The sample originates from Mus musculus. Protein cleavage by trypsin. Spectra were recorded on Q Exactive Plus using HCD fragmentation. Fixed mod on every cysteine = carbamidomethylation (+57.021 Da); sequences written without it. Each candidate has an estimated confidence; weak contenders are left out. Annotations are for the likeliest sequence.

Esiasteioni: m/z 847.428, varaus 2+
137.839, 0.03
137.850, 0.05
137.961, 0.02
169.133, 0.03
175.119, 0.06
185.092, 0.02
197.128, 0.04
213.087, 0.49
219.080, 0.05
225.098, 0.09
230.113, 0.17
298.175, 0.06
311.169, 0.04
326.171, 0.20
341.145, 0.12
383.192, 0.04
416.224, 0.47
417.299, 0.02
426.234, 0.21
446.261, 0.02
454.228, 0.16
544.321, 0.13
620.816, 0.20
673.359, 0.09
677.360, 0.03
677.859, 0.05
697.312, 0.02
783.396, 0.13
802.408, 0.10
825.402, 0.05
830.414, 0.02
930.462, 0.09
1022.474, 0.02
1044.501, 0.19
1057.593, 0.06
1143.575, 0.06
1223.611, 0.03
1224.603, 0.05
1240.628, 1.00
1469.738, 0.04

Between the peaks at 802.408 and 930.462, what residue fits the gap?
The difference is 128.054, which corresponds to glutamine (Q), residue mass 128.059.

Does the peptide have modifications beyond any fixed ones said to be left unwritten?
No modification to report.

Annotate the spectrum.
175.119	y1
416.224	y4
544.321	y5
673.359	y6
802.408	y7
930.462	y8
1044.501	y9
1143.575	y10
1240.628	y11
620.816	y11 2+
677.360	y12 2+
783.396	y14 2+
341.145	b4
454.228	b5
1223.611	y11-NH3
426.234	a5
169.133	int(PV-CO)
185.092	int(PD-CO)
197.128	int(PV)
213.087	int(PD)
311.169	int(PVN)
326.171	int(PDL)
697.312	int(PVNQEE)

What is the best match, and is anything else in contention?
GAPDLPVNQEEKPGSR, probability 0.99

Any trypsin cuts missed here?
No site was missed.